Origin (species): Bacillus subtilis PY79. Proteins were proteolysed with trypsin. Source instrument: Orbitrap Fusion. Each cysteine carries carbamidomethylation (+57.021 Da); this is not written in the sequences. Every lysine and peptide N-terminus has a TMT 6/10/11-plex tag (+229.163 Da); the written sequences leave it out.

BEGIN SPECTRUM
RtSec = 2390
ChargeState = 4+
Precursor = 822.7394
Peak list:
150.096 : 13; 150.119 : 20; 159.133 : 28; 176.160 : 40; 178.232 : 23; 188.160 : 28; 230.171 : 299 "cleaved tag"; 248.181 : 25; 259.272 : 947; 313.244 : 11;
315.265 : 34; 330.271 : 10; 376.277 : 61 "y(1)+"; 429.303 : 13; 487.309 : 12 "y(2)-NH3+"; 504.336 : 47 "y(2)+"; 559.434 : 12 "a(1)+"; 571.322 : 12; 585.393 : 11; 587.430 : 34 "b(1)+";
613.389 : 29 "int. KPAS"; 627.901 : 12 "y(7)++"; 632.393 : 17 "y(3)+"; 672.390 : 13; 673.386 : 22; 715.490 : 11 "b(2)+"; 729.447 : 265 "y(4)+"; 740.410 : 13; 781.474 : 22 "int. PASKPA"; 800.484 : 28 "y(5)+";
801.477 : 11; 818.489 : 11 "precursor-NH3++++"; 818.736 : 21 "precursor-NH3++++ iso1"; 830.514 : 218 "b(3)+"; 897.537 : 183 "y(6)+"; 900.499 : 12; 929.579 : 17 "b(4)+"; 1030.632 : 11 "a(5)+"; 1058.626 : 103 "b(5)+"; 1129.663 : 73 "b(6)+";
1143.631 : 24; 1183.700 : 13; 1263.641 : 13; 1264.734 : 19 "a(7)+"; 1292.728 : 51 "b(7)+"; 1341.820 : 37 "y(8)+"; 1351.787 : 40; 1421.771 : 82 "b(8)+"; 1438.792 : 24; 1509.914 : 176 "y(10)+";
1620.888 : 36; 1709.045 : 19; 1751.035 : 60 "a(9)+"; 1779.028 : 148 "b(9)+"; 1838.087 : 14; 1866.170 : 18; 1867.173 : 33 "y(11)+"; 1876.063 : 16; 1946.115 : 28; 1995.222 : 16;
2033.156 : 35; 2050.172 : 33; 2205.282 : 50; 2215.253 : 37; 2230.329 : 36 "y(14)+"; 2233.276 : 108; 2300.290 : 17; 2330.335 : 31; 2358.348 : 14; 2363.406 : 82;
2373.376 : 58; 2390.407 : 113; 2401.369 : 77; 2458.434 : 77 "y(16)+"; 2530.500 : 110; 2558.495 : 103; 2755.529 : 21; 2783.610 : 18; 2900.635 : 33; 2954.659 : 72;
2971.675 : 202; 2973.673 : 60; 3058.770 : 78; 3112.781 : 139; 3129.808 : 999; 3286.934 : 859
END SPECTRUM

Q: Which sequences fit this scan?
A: KQDVEAYEKPASKPAPQQK 99%

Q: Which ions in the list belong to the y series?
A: y1, y2, y3, y4, y5, y6, y7, y8, y10, y11, y14 and y16.